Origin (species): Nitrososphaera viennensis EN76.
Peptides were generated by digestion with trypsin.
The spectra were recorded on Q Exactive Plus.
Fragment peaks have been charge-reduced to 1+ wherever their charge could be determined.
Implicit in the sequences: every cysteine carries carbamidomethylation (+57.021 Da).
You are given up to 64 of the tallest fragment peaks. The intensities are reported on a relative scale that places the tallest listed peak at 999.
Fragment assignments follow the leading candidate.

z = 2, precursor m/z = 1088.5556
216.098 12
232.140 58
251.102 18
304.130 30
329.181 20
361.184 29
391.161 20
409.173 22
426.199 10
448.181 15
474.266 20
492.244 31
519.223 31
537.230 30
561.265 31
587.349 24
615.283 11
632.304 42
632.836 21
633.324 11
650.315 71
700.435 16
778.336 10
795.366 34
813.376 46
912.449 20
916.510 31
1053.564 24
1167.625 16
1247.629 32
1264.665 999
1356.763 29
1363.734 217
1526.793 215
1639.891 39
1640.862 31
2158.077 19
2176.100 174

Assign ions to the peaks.
1264.665 y(11)
1363.734 y(12)
1526.793 y(13)
2176.100 p
650.315 b(6)
232.140 y(2)
813.376 b(7)
632.304 b(6)-H2O
1639.891 y(14)
795.366 b(7)-H2O
1247.629 y(11)-NH3
519.223 b(5)-H2O
916.510 y(8)
492.244 YSQL internal
537.230 b(5)
304.130 b(3)-H2O
361.184 y(3)
1053.564 y(9)
587.349 y(5)
409.173 b(4)
632.836 y(11)^2+
329.181 SQL internal
912.449 b(8)
474.266 y(4)
391.161 b(4)-H2O
251.102 SY internal
1167.625 y(10)
700.435 y(6)
216.098 SQ internal

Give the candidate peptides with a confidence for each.
ASYSQLYVPNHSEIIIEGR, 99%

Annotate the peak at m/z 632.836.
m/z 632.836 represents y(11)^2+, namely the last 11 residues (PNHSEIIIEGR), charge 2+.

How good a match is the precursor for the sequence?
The deviation from the calculated m/z of 1088.5553 is +0.3 ppm.

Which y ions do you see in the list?
y2, y3, y4, y5, y6, y8, y9, y10, y11, y12, y13 and y14.

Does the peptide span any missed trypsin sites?
Missed sites: 0.